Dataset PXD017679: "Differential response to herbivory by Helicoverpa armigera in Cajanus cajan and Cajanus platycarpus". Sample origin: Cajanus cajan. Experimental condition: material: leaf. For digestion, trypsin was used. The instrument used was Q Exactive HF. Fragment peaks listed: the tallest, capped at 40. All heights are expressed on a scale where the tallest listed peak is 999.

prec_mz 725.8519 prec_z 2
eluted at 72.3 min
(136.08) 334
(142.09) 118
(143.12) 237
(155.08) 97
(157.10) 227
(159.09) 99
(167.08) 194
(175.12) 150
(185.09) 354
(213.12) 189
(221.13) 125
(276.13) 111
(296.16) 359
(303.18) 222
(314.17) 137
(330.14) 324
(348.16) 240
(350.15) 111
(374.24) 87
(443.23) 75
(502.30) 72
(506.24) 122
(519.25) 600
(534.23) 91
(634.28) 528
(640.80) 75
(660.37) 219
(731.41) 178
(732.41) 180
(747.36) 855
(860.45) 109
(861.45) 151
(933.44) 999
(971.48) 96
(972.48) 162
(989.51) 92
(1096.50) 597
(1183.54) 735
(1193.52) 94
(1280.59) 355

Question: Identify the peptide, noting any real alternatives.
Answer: GIPSYWIDSEQR
Certainty: firm
Could also be: none

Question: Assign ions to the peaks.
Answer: y_1 = 175.12 | y_2 = 303.18 | y_4 = 519.25 | y_5 = 634.28 | y_6 = 747.36 | y_7 = 933.44 | y_8 = 1096.50 | y_9 = 1183.54 | y_10 = 1280.59 | y_10^2+ = 640.80 | a_2 = 143.12 | internal PS-28 = 157.10 | internal PS-18 = 167.08 | internal PS = 185.09 | internal PSY-18 = 330.14 | internal PSY = 348.16 | internal YW = 350.15 | internal PSYW = 534.23 | imm Y = 136.08 | imm W = 159.09

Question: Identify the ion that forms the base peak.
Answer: The identity of the m/z 933.44 peak is y_7: the last 7 residues (WIDSEQR), charge 1+.

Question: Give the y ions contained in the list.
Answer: y1, y2, y4, y5, y6, y7, y8, y9 and y10.